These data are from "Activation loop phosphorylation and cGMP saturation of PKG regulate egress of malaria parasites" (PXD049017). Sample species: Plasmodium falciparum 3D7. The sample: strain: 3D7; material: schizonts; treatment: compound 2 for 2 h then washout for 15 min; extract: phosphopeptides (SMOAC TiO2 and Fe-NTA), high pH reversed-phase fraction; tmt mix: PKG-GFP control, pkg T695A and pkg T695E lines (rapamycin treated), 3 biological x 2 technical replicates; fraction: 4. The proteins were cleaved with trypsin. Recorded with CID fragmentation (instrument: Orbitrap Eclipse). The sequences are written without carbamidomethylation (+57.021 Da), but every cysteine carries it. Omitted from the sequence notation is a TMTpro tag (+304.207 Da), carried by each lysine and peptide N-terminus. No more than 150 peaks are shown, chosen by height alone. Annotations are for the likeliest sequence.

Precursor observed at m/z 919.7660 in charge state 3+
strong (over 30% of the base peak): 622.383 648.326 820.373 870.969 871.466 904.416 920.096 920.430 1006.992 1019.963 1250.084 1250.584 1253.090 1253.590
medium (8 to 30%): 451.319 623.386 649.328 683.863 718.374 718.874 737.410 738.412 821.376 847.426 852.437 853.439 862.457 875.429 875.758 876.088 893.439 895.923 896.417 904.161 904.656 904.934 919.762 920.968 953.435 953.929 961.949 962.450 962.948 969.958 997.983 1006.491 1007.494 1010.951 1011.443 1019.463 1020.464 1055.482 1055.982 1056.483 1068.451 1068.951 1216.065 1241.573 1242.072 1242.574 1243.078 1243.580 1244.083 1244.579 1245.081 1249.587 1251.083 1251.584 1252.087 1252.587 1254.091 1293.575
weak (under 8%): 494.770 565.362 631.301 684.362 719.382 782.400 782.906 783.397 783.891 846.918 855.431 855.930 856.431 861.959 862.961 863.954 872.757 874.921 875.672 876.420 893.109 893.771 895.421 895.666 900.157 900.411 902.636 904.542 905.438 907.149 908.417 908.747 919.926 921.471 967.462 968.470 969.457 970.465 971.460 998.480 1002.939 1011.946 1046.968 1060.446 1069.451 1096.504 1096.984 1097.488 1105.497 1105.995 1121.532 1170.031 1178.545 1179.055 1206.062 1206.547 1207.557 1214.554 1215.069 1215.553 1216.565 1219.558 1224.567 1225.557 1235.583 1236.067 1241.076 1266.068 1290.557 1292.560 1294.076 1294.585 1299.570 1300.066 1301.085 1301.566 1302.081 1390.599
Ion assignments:
451.319,y1 +K
565.362,y2 +N
622.383,y3 +G
737.410,y4 +D
852.437,y5 +D
967.462,y6 +D
1096.504,y7 +E
1224.567,y8 +Q
969.457,y11 2+ +NKS(+79.97)
1055.482,y13 2+ +GD
648.326,b3 +NND
820.373,b5 +GD
683.863,b7 2+ +NK
953.435,b11 2+
1068.451,b13 2+ +DD
1206.547,y8-H2O
1293.575,y9-H3PO4
1006.491,y13-H3PO4 2+
1046.968,y13-NH3 2+
631.301,b3-NH3
718.374,b8-H3PO4 2+
782.400,b9-H3PO4 2+
846.918,b10-H3PO4 2+
961.949,b12-H3PO4 2+
1019.463,b13-H3PO4 2+
919.762,p 3+
623.386,y3 iso1
649.328,b3 iso1
684.362,b7 2+ iso1
718.874,b8-H3PO4 2+ iso1
719.382,b8-H3PO4 2+ iso2
738.412,y4 iso1
782.906,b9-H3PO4 2+ iso1
821.376,b5 iso1
847.426,b10-H3PO4 2+ iso1
853.439,y5 iso1
953.929,b11 2+ iso1
968.470,y6 iso1
969.958,y11 2+ iso1
970.465,y11 2+ iso2
1006.992,y13-H3PO4 2+ iso1
1007.494,y13-H3PO4 2+ iso2
1019.963,b13-H3PO4 2+ iso1
1020.464,b13-H3PO4 2+ iso2
1068.951,b13 2+ iso1
1069.451,b13 2+ iso2
1294.585,y9-H3PO4 iso1
Top hit: NNDGDNKS(+79.97)QEDDDGNK - confident
Chemical formula: C89[13C]21H177N26[15N]6O47P; Calculated monoisotopic mass: 2756.2708 Da; Share of listed intensity explained: 35%; Protein: Protein PFC0760c (PFC0760c, O77384); Protein's organism: Plasmodium falciparum; Order not fixed by the main ion series: N1-D3, G4-D5, N6-K7